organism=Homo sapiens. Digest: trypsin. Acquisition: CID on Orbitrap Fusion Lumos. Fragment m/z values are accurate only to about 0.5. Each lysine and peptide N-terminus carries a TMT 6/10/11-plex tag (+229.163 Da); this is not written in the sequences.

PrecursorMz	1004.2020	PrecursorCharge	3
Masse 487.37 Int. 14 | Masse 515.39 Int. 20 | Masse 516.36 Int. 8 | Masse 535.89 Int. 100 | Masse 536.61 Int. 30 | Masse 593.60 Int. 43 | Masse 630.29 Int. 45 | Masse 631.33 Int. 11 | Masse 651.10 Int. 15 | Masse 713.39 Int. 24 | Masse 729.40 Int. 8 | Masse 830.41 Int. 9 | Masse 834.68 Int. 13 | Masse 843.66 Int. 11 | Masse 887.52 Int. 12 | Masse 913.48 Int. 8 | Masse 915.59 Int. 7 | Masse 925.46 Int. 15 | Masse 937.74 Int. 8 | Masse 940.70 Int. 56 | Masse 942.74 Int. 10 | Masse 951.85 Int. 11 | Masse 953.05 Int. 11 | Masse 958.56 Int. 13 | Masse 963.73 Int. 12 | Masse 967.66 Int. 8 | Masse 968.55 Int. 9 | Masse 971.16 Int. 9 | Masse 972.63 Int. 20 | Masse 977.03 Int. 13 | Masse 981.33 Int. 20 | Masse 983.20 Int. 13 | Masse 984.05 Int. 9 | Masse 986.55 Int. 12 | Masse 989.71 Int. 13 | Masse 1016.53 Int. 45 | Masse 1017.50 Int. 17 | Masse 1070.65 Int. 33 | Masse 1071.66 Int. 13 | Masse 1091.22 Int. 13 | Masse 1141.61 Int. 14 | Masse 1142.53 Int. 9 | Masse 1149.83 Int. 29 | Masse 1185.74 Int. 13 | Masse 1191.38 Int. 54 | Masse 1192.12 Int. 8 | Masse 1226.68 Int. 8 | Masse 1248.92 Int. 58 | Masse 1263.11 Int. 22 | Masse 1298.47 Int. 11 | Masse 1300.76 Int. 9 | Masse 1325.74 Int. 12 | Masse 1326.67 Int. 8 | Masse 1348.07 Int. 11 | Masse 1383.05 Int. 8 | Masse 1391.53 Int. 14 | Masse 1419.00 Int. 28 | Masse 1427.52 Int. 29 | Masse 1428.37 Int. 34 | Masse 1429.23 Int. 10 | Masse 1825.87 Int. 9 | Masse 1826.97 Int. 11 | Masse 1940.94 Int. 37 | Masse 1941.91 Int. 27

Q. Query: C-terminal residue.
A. It is arginine (R).

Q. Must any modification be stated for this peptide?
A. None.

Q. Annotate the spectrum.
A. 487.37 [y5], 515.39 [b3], 516.36 [b3+i], 535.89 [y8^2], 593.60 [y9^2], 630.29 [b4], 631.33 [b4+i], 651.10 [y10^2], 713.39 [y7], 729.40 [b5], 830.41 [b6], 843.66 [y13^2], 887.52 [b7], 913.48 [b15^2], 940.70 [y15-H2O^2], 971.16 [b16^2], 1016.53 [b8], 1017.50 [b8+i], 1070.65 [y8], 1071.66 [y8+i], 1091.22 [y18^2], 1141.61 [y19^2], 1149.83 [b17^2], 1185.74 [y9], 1191.38 [y20^2], 1226.68 [b10], 1248.92 [y21^2], 1263.11 [b19^2], 1298.47 [b20^2], 1300.76 [y10], 1325.74 [b11], 1326.67 [b11+i], 1348.07 [b21^2], 1419.00 [b23^2], 1825.87 [b15], 1826.97 [b15+i], 1940.94 [b16], 1941.91 [b16+i]

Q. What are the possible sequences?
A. GIDDVTGEPLVQQEDDKPEAVAAR
Confidence in the match: secure, 99%

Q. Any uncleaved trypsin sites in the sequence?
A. It has none.

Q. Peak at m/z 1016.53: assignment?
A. m/z 1016.53 is labelled b8, which refers to the first 8 residues (GIDDVTGE), charge 1+.

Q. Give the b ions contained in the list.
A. b3, b4, b5, b6, b7, b8, b10, b11, b15, b16, b17, b19, b20, b21 and b23.